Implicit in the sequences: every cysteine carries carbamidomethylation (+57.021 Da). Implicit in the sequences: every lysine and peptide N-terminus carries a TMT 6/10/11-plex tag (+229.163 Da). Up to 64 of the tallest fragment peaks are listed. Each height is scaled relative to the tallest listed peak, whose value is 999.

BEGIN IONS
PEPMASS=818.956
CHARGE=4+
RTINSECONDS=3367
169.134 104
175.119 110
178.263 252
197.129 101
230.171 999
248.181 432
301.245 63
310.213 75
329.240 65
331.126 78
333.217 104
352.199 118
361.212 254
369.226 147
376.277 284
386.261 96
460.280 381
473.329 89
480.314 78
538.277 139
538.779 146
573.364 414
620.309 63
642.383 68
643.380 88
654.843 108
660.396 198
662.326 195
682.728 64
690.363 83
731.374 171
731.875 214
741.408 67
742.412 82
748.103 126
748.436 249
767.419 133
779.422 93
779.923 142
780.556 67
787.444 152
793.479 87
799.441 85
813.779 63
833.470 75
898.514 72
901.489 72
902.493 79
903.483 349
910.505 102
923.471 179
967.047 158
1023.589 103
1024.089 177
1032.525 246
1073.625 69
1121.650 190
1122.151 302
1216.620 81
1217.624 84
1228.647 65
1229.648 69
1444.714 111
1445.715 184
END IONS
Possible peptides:
  MVLSQDEPVIIKPMPGRPNTQNPPR | highly likely
PTMs: only the fixed ones; Monoisotopic mass: 3271.7939 Da; Bond coverage: 11 of 24; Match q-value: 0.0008
Explained peaks: 175.119: y1, 230.171: whole tag, 310.213: internal PVI, 331.126: internal SQD, 333.217: a1, 352.199: y3-NH3, 361.212: b1, 369.226: y3, 460.280: b2, 573.364: b3, 642.383: b4-H2O, 660.396: b4, 731.374: y13^2, 731.875: y13^2 iso1, 780.556: internal PVIIK, 901.489: y14-NH3^2, 903.483: b6, 923.471: y8, 1032.525: b7, 1216.620: y11-NH3, 1217.624: y11-NH3 iso1, 1228.647: b9, 1229.648: b9 iso1, 1444.714: y13-NH3, 1445.715: y13-NH3 iso1

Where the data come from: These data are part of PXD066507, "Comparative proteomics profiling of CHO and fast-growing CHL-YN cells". Sample from Cricetulus griseus. Sample details: tmt channels: CHO-K1-IgG cells, CHL-YN-IgG cells, lung tissue (triplicates); fraction: 24. Cleaved with trypsin. The spectra come from Orbitrap Fusion Lumos, and fragmentation was by HCD.